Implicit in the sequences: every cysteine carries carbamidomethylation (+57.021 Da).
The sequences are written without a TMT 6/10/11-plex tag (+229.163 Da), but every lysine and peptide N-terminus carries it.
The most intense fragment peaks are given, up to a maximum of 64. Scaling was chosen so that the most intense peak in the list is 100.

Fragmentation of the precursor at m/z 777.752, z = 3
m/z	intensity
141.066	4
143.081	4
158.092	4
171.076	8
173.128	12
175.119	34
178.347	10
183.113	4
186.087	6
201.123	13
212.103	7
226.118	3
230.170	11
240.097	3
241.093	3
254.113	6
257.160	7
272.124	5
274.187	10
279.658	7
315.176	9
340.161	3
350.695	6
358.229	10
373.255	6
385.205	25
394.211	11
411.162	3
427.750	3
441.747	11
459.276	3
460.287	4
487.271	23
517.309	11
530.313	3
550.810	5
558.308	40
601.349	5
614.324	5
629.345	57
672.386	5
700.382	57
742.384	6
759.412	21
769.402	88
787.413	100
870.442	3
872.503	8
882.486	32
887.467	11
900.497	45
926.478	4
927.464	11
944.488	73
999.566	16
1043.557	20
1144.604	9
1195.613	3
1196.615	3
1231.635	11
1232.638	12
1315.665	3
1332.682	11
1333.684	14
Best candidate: QEAAASLVTSTVGQQNGSVVR
Probability correct: 99%
PTMs: only the fixed ones; Molecular formula: C94[13C]4H168N29[15N]O35; Matched intensity: 87%; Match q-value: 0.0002; Protein: Host cell factor 1 (HCFC1, P51610); Protein positions: 1053-1073; Organism: Homo sapiens; Observed mass: 2330.234 Da; Stretches of unproven order: Q15-N16
Fragment assignments: 175.119 is y1; 274.187 is y2; 373.255 is y3; 460.287 is y4; 517.309 is y5; 759.412 is y7; 887.467 is y8; 944.488 is y9; 1043.557 is y10; 1144.604 is y11; 1231.635 is y12; 1332.682 is y13; 358.229 is b1; 487.271 is b2; 558.308 is b3; 629.345 is b4; 700.382 is b5; 787.413 is b6; 900.497 is b7; 999.566 is b8; 158.092 is y1-NH3; 257.160 is y2-NH3; 614.324 is y6-NH3; 742.384 is y7-NH3; 870.442 is y8-NH3; 926.478 is y9-H2O; 927.464 is y9-NH3; 1315.665 is y13-NH3; 769.402 is b6-H2O; 882.486 is b7-H2O; 459.276 is a2; 530.313 is a3; 601.349 is a4; 672.386 is a5; 872.503 is a7; 143.081 is internal AA; 173.128 is internal SL-CO; 183.113 is internal SL-H2O; 186.087 is internal GQ; 201.123 is internal SL; 254.113 is internal EAA-H2O; 272.124 is internal EAA; 230.170 is intact tag; 1232.638 is y12 isotope; 1333.684 is y13 isotope

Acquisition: Organisms in this study: Homo sapiens and Mus musculus. Sample conditions: material: patient-derived xenograft tumor; clinical group: ER-positive breast cancer; fraction: 05. Peptides were generated by digestion with trypsin. Fragment spectra were generated by HCD and measured on LTQ Orbitrap.